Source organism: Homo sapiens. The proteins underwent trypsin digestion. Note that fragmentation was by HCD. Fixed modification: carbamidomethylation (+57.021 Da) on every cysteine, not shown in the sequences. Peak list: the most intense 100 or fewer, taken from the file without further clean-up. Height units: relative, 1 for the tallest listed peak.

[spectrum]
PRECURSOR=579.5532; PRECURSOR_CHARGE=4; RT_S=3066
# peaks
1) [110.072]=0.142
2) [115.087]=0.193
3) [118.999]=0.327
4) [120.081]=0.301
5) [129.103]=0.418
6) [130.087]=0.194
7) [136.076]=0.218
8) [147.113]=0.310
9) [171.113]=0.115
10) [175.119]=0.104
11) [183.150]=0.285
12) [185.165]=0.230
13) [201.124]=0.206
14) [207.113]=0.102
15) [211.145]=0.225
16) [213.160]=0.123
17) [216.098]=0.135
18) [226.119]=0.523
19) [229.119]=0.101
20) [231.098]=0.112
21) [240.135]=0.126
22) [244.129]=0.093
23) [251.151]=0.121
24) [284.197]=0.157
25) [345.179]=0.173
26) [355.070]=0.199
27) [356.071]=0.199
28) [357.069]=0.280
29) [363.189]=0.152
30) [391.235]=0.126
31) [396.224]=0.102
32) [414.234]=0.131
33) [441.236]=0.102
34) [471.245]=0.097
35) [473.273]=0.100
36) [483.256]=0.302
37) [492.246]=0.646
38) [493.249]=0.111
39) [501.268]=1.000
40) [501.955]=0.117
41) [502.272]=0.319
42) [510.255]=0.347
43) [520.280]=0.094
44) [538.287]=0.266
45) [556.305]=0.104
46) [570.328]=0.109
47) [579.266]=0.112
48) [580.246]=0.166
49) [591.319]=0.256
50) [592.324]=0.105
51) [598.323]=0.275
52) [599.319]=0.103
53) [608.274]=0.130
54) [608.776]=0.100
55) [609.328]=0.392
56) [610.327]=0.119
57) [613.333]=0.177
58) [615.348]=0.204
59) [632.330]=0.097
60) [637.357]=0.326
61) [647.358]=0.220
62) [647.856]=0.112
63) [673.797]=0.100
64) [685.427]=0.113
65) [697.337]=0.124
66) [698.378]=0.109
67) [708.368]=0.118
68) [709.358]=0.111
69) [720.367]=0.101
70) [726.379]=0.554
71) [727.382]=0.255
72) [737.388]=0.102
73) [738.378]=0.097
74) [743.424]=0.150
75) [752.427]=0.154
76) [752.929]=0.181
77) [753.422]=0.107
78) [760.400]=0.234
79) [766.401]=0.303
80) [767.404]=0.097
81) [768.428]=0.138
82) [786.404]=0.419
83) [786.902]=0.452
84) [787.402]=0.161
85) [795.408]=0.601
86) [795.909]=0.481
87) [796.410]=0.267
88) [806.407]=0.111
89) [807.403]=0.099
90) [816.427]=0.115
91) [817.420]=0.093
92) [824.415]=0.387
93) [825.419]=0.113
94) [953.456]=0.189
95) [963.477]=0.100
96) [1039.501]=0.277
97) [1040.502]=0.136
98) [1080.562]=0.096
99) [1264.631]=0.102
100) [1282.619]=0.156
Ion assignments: y_1 +K = 147.11, y_3 +SE = 363.19, y_4 +F = 510.26, y_5 +V = 609.33, y_6 +Q = 737.39, y_7 +S = 824.42, y_8 +E = 953.46, y_11 +TEV = 1282.62, y_14²⁺ +PPI = 795.41, b_2 +DK = 244.13, b_5 +GSL = 501.27, b_6 +P = 598.32, b_7 +Q = 726.38, b_12²⁺ = 632.33, y_1-H2O = 129.10, y_1-NH3 = 130.09, y_3-H2O = 345.18, y_4-H2O = 492.25, y_5-H2O = 591.32, y_6-NH3 = 720.37, y_13-NH3²⁺ = 738.38, y_14-H2O²⁺ = 786.40, y_14-NH3²⁺ = 786.90, b_2-H2O = 226.12, b_5-H2O = 483.26, b_7-H2O = 708.37, b_7-NH3 = 709.36, b_8-NH3 = 806.41, a_5 = 473.27, a_6 = 570.33, int LP-CO = 183.15, int SL = 201.12, int LP = 211.15, int SQ = 216.10, int EV = 229.12, int TE = 231.10, int PITE = 441.24, int PPITE = 538.29, int PPITEV = 637.36, imm(F) = 120.08, y_4-H2O 13C = 493.25, b_5 13C = 502.27, y_5-H2O 13C = 592.32, y_5 13C = 610.33, b_7 13C = 727.38, y_14-NH3²⁺ 13C = 787.40, y_14²⁺ 13C = 795.91, y_14²⁺ 13C2 = 796.41, b_8-NH3 13C = 807.40, y_7 13C = 825.42
ID: DKGSLPQPPITEVESQVFSEK
Reliability: 0.98
Also possible: none close
Mods: none | Matched intensity: 63% | Source protein: Zinc finger protein 232 (ZNF232, Q9UNY5) | Location: 228-248 | Order taken from the database: D1-K2, G3-L5, P8-I10, T11-E12, S19-E20